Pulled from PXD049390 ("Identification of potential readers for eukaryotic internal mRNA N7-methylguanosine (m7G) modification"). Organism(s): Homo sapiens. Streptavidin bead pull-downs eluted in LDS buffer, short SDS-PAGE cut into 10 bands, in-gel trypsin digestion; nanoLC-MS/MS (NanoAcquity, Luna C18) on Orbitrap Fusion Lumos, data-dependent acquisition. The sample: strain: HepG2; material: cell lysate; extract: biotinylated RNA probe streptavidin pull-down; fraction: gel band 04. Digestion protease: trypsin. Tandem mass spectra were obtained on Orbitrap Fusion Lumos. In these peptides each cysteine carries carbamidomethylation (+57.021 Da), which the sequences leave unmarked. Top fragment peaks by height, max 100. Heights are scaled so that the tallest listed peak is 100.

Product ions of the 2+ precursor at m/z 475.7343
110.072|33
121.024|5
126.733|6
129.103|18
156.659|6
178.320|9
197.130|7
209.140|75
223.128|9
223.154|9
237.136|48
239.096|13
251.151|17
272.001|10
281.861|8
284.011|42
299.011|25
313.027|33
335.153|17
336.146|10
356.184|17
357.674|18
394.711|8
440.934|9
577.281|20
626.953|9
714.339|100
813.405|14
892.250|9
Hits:
1. HVHLECR (confidence 0.98)
Elemental formula: C39H63N15O11S
Theoretical neutral mass: 949.4552 Da
Explained intensity: 59%
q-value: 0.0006
Measured neutral mass: 949.454 Da
Peak assignments: 110.072 Imm-H | 209.140 a2 | 237.136 b2 | 251.151 HL internal | 335.153 y2 | 356.184 b3-H2O | 357.674 y5++ | 577.281 y4 | 714.339 y5 | 813.405 y6